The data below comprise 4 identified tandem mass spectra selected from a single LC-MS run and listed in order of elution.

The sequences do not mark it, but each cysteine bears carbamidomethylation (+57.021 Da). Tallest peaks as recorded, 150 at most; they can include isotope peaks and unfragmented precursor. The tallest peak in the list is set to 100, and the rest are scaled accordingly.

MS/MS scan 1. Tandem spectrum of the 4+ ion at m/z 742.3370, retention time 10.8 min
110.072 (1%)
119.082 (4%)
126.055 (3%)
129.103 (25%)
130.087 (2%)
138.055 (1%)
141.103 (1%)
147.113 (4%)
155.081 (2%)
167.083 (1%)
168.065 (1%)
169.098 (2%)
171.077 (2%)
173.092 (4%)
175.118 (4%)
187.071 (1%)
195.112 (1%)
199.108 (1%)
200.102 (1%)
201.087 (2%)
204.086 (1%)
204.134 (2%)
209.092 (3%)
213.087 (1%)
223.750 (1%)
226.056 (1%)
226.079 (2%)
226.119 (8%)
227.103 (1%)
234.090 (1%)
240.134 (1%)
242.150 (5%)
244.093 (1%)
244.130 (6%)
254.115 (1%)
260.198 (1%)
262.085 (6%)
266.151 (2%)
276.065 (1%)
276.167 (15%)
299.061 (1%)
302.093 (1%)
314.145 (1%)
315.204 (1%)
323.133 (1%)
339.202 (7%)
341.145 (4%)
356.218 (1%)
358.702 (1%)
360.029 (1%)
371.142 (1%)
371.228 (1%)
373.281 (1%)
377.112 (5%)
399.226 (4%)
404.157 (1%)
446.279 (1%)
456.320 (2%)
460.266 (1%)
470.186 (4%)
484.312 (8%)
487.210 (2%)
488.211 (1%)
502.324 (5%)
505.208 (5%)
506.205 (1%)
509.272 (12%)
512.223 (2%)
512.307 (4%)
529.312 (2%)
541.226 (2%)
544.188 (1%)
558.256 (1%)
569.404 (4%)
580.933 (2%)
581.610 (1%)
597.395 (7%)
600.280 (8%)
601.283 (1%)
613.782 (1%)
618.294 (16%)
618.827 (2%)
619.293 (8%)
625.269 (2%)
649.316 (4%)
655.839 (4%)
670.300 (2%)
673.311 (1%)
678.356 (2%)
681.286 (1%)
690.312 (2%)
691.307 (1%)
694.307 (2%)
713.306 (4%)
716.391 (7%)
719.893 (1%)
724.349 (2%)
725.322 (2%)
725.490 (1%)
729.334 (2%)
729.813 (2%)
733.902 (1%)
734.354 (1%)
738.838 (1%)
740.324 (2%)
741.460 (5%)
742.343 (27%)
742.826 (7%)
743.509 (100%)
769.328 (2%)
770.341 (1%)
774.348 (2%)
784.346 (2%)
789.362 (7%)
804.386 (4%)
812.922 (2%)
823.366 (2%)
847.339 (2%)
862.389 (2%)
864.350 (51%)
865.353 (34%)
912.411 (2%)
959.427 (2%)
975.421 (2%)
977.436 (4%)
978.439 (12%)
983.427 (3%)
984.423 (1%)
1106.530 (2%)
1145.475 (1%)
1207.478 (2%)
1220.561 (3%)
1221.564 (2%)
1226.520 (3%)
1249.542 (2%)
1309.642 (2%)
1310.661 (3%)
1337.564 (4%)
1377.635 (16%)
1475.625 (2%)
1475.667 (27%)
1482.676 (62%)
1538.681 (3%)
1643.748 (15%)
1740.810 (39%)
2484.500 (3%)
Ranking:
1) DKPDQEAQANEPPAPESDDKNDENKGK - strong
Cleavages seen: 13 of 26
Marked peaks: 129.103 y1-H2O, 130.087 y1-NH3, 147.113 y1, 204.134 y2, 226.119 b2-H2O, 227.103 b2-NH3, 244.130 b2, 266.151 int(PPA), 314.145 int(QAN), 315.204 y3-NH3, 341.145 int(PDQ), 446.279 y4, 470.186 int(PDQE), 541.226 int(PDQEA), 544.188 int(PESDD), 580.933 y16+++, 673.311 y6-NH3, 681.286 y12-NH3++, 713.306 b6, 729.334 y13-H2O++, 729.813 y13-NH3++, 784.346 b7, 804.386 y7, 862.389 y16-NH3++, 912.411 b8, 983.427 b9, 984.423 b9 isotope, 1226.520 b11, 1249.542 y11, 1475.667 y13, 1643.748 y15, 1740.810 y16

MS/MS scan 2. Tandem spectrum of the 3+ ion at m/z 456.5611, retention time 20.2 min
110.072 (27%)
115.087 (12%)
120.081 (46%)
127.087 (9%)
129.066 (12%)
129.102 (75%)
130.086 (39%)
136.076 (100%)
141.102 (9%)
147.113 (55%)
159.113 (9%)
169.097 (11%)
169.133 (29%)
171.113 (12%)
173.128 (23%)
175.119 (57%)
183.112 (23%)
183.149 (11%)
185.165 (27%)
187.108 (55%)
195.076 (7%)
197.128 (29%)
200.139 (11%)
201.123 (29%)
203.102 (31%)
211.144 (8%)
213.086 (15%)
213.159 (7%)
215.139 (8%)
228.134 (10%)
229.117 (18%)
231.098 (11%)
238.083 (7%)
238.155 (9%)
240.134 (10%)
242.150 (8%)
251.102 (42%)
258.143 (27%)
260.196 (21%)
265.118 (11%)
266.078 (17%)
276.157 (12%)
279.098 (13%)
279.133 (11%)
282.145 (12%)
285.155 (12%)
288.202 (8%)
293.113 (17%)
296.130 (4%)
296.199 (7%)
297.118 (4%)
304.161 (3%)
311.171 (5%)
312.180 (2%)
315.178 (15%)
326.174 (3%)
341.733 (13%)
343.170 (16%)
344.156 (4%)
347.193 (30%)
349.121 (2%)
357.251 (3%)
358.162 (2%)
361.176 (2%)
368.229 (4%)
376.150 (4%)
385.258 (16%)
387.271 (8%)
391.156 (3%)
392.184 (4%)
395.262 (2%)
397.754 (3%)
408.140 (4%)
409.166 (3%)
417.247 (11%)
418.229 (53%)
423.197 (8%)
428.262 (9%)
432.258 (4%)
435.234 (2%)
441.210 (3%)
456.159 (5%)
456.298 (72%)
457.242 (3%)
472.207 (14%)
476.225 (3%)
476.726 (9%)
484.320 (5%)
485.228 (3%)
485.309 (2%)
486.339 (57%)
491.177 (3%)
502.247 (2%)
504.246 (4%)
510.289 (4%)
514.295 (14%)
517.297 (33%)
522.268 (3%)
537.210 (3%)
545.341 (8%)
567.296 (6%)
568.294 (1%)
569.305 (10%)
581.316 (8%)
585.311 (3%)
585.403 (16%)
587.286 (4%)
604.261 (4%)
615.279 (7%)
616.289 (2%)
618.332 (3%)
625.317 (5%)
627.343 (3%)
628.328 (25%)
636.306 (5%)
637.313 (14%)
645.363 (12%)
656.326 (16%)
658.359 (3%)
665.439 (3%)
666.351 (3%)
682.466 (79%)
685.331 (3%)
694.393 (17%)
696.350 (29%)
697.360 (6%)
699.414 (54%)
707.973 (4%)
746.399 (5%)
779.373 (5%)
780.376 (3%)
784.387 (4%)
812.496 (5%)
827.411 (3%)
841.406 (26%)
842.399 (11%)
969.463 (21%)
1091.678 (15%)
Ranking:
1) LDYETTQVAAEK - very strong
Cleavages seen: 9 of 11
Marked peaks: 129.102 y1-H2O, 130.086 y1-NH3, 136.076 imm Y, 147.113 y1, 201.123 a2, 229.117 b2, 242.150 int(VAA), 258.143 y2-H2O, 276.157 y2, 347.193 y3, 392.184 b3, 408.140 int(DYE), 418.229 y4, 517.297 y5, 604.261 b5-H2O, 627.343 y6-H2O, 628.328 y6-NH3, 645.363 y6, 746.399 y7

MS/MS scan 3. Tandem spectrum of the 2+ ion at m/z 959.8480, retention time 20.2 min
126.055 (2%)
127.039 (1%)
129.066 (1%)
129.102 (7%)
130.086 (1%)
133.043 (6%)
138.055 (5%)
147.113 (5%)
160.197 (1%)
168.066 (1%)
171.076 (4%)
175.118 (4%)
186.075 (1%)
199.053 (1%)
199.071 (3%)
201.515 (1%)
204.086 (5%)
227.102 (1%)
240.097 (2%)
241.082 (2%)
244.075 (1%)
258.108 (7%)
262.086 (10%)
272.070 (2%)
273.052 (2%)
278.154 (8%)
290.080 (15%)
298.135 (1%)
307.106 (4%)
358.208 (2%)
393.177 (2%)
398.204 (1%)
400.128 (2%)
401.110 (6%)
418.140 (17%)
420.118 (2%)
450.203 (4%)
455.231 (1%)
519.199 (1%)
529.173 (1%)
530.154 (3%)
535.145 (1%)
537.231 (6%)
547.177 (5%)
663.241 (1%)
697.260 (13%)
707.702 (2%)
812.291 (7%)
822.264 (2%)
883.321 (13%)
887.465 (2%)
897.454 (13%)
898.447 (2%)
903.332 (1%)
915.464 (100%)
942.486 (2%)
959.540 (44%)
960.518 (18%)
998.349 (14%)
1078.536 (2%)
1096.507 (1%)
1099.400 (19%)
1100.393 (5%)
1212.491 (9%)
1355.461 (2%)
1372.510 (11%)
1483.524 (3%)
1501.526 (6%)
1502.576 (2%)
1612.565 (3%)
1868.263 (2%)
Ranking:
1) CEQECLTDADCSGDMK - very strong
Cleavages seen: 14 of 15
Marked peaks: 129.102 y1-H2O, 130.086 y1-NH3, 133.043 a1, 147.113 y1, 240.097 int(EQ-H2O), 258.108 int(EQ), 262.086 a2, 272.070 b2-H2O, 278.154 y2, 290.080 b2, 393.177 y3, 400.128 b3-H2O, 401.110 b3-NH3, 418.140 b3, 420.118 int(DCSG), 450.203 y4, 529.173 b4-H2O, 530.154 b4-NH3, 537.231 y5, 547.177 b4, 697.260 y6, 812.291 y7, 883.321 y8, 903.332 b7-H2O, 998.349 y9, 1099.400 y10, 1212.491 y11, 1355.461 y12-NH3, 1372.510 y12, 1483.524 y13-H2O, 1612.565 y14-NH3

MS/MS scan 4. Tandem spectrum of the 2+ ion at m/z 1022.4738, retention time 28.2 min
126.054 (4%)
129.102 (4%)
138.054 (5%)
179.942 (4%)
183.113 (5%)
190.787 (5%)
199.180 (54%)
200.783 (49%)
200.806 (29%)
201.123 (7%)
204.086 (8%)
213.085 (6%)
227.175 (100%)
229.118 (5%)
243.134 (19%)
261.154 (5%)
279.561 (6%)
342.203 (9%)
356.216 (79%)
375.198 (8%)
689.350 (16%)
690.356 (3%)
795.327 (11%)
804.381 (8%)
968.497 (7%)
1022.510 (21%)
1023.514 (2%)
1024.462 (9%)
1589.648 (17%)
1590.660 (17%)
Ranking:
1) ILEVPDTDNNEDSNINNK - strong
Cleavages seen: 7 of 17
Marked peaks: 129.102 y1-H2O, 199.180 a2, 201.123 int(EV-CO), 213.085 int(PD), 227.175 b2, 229.118 int(EV), 243.134 int(LE), 261.154 y2, 356.216 b3, 375.198 y3, 689.350 y6, 690.356 y6 isotope, 795.327 y14++, 804.381 y7, 1589.648 y14, 1590.660 y14 isotope

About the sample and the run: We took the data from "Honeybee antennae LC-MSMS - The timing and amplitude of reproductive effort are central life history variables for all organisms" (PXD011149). Derived from Apis mellifera. Digest: trypsin. Acquisition instrument: Q Exactive.